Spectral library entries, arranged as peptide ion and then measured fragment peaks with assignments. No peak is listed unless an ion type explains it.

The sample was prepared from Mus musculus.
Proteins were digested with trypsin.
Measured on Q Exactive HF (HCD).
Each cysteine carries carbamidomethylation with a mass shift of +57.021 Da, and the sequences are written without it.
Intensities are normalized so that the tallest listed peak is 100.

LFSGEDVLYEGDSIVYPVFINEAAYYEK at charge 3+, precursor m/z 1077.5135
120.08 [21] = imm(F)
129.10 [11] = y1-H2O
130.09 [8] = y1-NH3
136.08 [86] = imm(Y)
147.11 [16] = y1
169.13 [41] = int(PV-CO)
197.13 [40] = int(PV)
233.16 [28] = a2
258.14 [10] = y2-H2O
261.12 [11] = int(YP)
261.16 [11] = b2
276.16 [10] = y2
293.11 [9] = int(YE)
344.19 [32] = int(PVF)
360.19 [8] = int(VYP)
389.13 [11] = int(SGED)
439.22 [23] = y3
457.28 [8] = int(PVFI)
465.16 [12] = int(YEGD)
602.28 [26] = y4
649.28 [9] = b6
673.31 [22] = y5
700.36 [9] = int(PVFINE)
720.36 [8] = a7
722.36 [21] = y12++
730.34 [12] = b7-H2O
744.35 [22] = y6
748.35 [29] = b7
803.89 [12] = y13++
843.43 [13] = b8-H2O
861.43 [28] = b8
873.39 [11] = y7
987.44 [46] = y8
1006.49 [9] = b9-H2O
1024.49 [17] = b9
1100.52 [29] = y9
1153.53 [15] = b10
1247.59 [49] = y10
1325.58 [8] = b12
1346.65 [17] = y11
1394.60 [25] = b13-H2O
1412.62 [17] = b13
1443.71 [100] = y12
1606.77 [29] = y13
1705.84 [10] = y14
Confidence: 99%

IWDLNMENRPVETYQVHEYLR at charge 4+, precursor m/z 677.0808
136.08 [48] = imm(Y)
159.09 [100] = imm(W)
175.12 [32] = y1
201.12 [95] = int(DL-CO)
218.09 [9] = int(NM-CO)
228.13 [12] = int(LN)
229.12 [34] = int(DL)
246.09 [10] = int(NM)
272.18 [73] = a2
302.11 [37] = int(WD)
343.16 [20] = int(DLN)
359.19 [38] = y5++
408.72 [12] = y6++
415.19 [37] = b3
451.26 [23] = y3
464.24 [11] = y7-NH3++
580.31 [47] = y4
717.37 [92] = y5
726.69 [17] = y17+++
764.37 [12] = y18+++
802.72 [21] = y19+++
816.43 [46] = y6
902.46 [21] = y14++
944.50 [30] = y7
966.98 [21] = y15++
1032.49 [37] = y16++
1089.52 [49] = y17++
1107.54 [13] = y8
1146.05 [16] = y18++
1203.58 [18] = y19++
1208.60 [15] = y9
Confidence: 99%

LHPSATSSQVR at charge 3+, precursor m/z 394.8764
157.10 [4] = int(PS-CO)
158.09 [13] = y1-NH3
167.08 [12] = int(PS-H2O)
175.12 [49] = y1
185.09 [10] = int(PS)
216.10 [8] = int(SQ)
223.15 [24] = a2
235.12 [4] = int(HP)
238.12 [12] = int(PSA-H2O)
251.15 [100] = b2
256.13 [5] = int(PSA)
257.16 [11] = y2-NH3
274.19 [26] = y2
357.17 [3] = int(PSAT)
385.22 [13] = y3-NH3
402.24 [30] = y3
417.22 [3] = b4-H2O
435.23 [5] = b4
471.27 [3] = y4-H2O
488.26 [10] = b5-H2O
489.28 [48] = y4
506.27 [5] = b5
558.30 [4] = y5-H2O
559.28 [3] = y5-NH3
576.31 [47] = y5
589.30 [3] = b6-H2O
677.35 [4] = y6
817.42 [4] = y8-H2O
Confidence: 99%

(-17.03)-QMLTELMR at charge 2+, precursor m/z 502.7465
158.09 [15] = y1-NH3
175.12 [68] = y1
187.14 [15] = int(LT-CO)
197.13 [19] = int(LT-H2O)
203.10 [8] = int(TE-CO)
213.09 [9] = int(TE-H2O)
215.08 [12] = a2
215.14 [19] = int(LT)
217.14 [8] = int(ML-CO)
231.10 [18] = int(TE)
243.08 [7] = b2
243.13 [5] = int(EL)
245.13 [6] = int(ML)
289.13 [18] = y2-NH3
306.16 [34] = y2
326.17 [6] = int(LTE-H2O)
328.17 [7] = a3
344.18 [9] = int(LTE)
356.16 [11] = b3
402.21 [6] = y3-NH3
419.24 [66] = y3
439.20 [21] = b4-H2O
457.21 [12] = b4
530.27 [10] = y4-H2O
548.28 [75] = y4
568.24 [6] = b5-H2O
631.32 [7] = y5-H2O
632.31 [2] = y5-NH3
649.33 [100] = y5
744.40 [6] = y6-H2O
762.41 [17] = y6
Confidence: 99%

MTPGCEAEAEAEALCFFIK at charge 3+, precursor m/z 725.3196
120.08 [98] = imm(F)
129.10 [46] = y1-H2O
130.09 [40] = y1-NH3
147.11 [70] = y1
155.08 [20] = int(PG)
173.09 [19] = int(EA-CO)
183.08 [13] = int(EA-H2O)
185.13 [12] = int(AL)
201.09 [100] = int(EA)
205.10 [40] = a2
233.09 [38] = b2
260.20 [39] = y2
274.12 [11] = int(LC)
308.10 [14] = int(CF)
407.26 [22] = y3
444.15 [19] = int(PGCE)
455.17 [17] = int(CFF)
515.19 [50] = int(PGCEA)
554.33 [12] = y4
644.23 [45] = int(PGCEAE)
714.36 [49] = y5
827.45 [39] = y6
876.31 [15] = b8
898.48 [58] = y7
1027.52 [22] = y8
1098.56 [17] = y9
1227.62 [15] = y10
Confidence: 99%

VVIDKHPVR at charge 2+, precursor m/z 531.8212
158.09 [11] = y1-NH3
171.15 [100] = a2
175.12 [86] = y1
197.13 [11] = int(PV)
199.14 [60] = b2
371.24 [43] = y3
508.29 [44] = y4
636.39 [26] = y5
751.41 [48] = y6
864.50 [62] = y7
Confidence: 99%